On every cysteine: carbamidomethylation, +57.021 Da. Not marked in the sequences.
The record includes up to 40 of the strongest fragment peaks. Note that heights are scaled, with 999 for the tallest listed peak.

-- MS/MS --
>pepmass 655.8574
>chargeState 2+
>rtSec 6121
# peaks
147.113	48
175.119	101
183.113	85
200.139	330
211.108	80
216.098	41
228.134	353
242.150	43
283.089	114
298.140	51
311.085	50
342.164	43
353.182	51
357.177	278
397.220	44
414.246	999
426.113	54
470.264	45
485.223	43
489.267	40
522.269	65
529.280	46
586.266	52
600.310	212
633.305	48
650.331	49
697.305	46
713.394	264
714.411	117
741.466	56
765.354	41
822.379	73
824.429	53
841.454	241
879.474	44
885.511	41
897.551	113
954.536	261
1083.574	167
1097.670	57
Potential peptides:
#1 NLELQLADPAAR, probability 99%
Modified residues: none
Error: +0.9 ppm
Intensity explained: 70%
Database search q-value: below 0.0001
From protein: Cys/Met metabolism lyase (PLP-dependent) (Bd1386, Q6MN74)
Position in protein: 153-164
Precursor neutral mass: 1309.700 Da
Order taken from the database: N1-L2, A7-D8, P9-A11
Peak assignments: 414.246 y4 | 228.134 b2 | 200.139 a2 | 357.177 b3 | 713.394 y7 | 954.536 y9 | 841.454 y8 | 600.310 y6 | 1083.574 y10 | 175.119 y1 | 211.108 b2-NH3 | 824.429 y8-NH3 | 470.264 b4 | 397.220 y4-NH3 | 242.150 int LQ

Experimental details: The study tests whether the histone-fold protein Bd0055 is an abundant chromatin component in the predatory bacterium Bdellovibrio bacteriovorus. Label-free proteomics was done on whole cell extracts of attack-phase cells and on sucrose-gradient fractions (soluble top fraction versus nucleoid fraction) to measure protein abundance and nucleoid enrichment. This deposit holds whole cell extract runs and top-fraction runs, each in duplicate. The digesting enzyme was trypsin. Tandem mass spectra were obtained by HCD.